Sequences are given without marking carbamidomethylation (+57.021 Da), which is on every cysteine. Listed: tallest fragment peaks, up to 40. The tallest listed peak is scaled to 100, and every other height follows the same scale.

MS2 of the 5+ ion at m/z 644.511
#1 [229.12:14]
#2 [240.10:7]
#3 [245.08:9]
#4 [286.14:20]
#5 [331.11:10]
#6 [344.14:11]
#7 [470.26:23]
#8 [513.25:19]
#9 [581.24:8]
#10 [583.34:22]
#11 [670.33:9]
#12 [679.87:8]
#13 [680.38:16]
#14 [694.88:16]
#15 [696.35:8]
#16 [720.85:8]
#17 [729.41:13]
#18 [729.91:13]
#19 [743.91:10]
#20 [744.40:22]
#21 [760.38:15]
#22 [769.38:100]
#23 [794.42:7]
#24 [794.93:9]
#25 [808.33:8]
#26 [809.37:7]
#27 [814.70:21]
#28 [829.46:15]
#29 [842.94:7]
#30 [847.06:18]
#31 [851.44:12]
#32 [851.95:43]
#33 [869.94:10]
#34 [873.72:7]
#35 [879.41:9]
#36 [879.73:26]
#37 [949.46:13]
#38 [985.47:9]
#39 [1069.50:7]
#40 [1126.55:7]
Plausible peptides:
1) AIVDALPPPCESACSLPTDVDKWFHHQK, 90%
PTMs: only the fixed ones | Monoisotopic mass: 3217.5325 Da | Matched intensity: 45% | Protein match: inorganic diphosphatase (Ppa1, A0A9J7EWB5) | Protein's organism: Cricetulus griseus
Peak annotations:
VDA internal	286.14
b5+	470.26
y12+++	513.25
PPPCE internal	581.24
b6+	583.34
y10++	670.33
y5+	696.35
y11++	720.85
y12-H2O++	760.38
y12++	769.38
y20+++	814.70
y21+++	847.06
y22+++	879.41

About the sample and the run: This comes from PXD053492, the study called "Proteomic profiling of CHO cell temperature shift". Organism of origin: Cricetulus griseus. Sample conditions: strain: CHO-K1 (monoclonal antibody producing); material: cells; medium: SFM-II; treatment: 37 °C (no shift). The enzyme used for digestion was trypsin. Acquired on Orbitrap Eclipse with HCD.